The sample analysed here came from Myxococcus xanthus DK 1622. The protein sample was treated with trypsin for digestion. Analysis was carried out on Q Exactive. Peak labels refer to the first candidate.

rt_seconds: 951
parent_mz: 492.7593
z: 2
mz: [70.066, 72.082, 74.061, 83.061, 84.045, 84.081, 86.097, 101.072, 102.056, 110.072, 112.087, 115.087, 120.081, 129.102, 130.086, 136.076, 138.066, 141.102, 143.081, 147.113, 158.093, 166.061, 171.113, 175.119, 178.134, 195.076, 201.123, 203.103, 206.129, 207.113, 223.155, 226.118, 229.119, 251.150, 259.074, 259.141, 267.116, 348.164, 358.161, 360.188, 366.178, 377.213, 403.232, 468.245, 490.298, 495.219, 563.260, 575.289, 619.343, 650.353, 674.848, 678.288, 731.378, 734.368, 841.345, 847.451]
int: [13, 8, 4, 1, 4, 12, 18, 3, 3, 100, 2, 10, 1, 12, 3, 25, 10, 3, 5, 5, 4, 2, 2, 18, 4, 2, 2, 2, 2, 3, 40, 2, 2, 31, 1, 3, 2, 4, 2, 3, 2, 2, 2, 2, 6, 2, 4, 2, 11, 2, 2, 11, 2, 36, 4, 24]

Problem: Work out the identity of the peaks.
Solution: 74.06 imm T | 84.05 imm E-18 | 86.10 imm L/I | 102.06 imm E | 110.07 imm H | 112.09 imm R-17 | 158.09 y1-17 | 175.12 y1 | 201.12 internal LD-28 | 203.10 internal TT | 223.16 a2 | 229.12 internal LD | 251.15 b2 | 259.14 y2-17 | 348.16 b3-18 | 358.16 internal LDE | 360.19 y3-17 | 366.18 b3 | 377.21 y3 | 490.30 y4 | 495.22 b4 | 619.34 y5 | 734.37 y6 | 847.45 y7

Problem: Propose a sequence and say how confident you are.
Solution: HLDELTTR (confident, 99%)

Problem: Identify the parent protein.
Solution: Radical SAM core domain-containing protein (MXAN_6263, Q1CYY1), residues 24 to 31.

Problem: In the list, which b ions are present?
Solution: b2, b3 and b4.

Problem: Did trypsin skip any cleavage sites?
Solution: No, none.